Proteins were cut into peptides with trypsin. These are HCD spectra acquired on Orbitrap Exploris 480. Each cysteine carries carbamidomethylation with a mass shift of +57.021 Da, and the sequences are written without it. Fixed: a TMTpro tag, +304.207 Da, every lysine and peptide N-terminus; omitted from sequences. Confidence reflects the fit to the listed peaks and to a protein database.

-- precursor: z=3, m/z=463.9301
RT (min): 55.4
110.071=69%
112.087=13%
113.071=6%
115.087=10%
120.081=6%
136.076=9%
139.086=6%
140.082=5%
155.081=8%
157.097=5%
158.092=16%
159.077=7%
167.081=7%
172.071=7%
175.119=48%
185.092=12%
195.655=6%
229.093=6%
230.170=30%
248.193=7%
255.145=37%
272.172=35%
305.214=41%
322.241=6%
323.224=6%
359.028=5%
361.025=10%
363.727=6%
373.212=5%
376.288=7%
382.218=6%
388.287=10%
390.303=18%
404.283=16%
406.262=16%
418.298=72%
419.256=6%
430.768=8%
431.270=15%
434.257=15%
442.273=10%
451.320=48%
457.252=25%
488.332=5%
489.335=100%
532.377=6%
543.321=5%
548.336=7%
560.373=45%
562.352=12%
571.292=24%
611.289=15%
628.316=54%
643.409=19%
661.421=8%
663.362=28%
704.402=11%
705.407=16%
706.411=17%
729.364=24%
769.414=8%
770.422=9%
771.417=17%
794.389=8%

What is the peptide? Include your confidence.
IAATTGNGQPR 99%

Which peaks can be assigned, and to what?
175.12 [y1+] | 272.17 [y2+] | 457.25 [y4+] | 571.29 [y5+] | 628.32 [y6+] | 729.36 [y7+] | 418.30 [b1+] | 489.34 [b2+] | 560.37 [b3+] | 661.42 [b4+] | 158.09 [y1-NH3+] | 255.15 [y2-NH3+] | 382.22 [y3-H2O+] | 611.29 [y6-NH3+] | 643.41 [b4-H2O+] | 390.30 [a1+] | 532.38 [a3+] | 159.08 [internal TG] | 172.07 [internal GN] | 229.09 [internal GNG] | 112.09 [imm(R-NH3)] | 305.21 [tag ion]

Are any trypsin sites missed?
None.